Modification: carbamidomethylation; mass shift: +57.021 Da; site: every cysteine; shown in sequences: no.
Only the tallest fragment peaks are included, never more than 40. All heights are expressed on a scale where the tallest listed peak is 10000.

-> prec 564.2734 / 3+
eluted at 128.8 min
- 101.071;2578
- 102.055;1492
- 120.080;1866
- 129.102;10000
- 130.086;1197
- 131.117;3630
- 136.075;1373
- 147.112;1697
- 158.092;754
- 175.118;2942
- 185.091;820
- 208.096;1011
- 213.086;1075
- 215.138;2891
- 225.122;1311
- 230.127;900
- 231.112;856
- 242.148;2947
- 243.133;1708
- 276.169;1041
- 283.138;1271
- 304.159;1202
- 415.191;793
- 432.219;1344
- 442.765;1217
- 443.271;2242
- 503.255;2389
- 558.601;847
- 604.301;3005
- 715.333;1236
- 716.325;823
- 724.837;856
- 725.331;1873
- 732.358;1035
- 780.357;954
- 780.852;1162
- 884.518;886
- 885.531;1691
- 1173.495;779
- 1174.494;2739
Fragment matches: 101.07 is Q immonium; 102.06 is E immonium; 120.08 is F immonium; 158.09 is y1-NH3; 175.12 is y1; 185.09 is internal PD-CO; 213.09 is internal PD; 225.12 is b2-NH3; 242.15 is b2; 276.17 is internal FK; 304.16 is y2; 415.19 is y3-NH3; 432.22 is y3; 503.26 is y4; 558.60 is precursor-NH3+++; 604.30 is y5; 715.33 is y6-NH3; 716.33 is y12-H2O++; 725.33 is y12++; 732.36 is y6; 780.36 is y13-H2O++; 780.85 is y13-NH3++; 1174.49 is y10
First choice: IQFKPDDDQTAQER (99%)
PTMs: none | Monoisotopic mass: 1689.7958 Da | Mass error: +1.5 ppm | Intensity explained: 51% | Bond coverage: 8 of 13 | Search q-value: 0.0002 | Precursor neutral mass: 1689.798 Da | Order not shown by the fragments: I1-Q2, F3-K4, P5-D8

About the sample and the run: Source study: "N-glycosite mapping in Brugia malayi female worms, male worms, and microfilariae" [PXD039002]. The sample derives from Brugia malayi. Recorded for this sample: material: whole worms; time: adult male; treatment: PNGase F deglycosylation in 18O water; extract: total tryptic peptides (no enrichment). Peptides were generated by digestion with trypsin. The spectra were recorded on Q Exactive.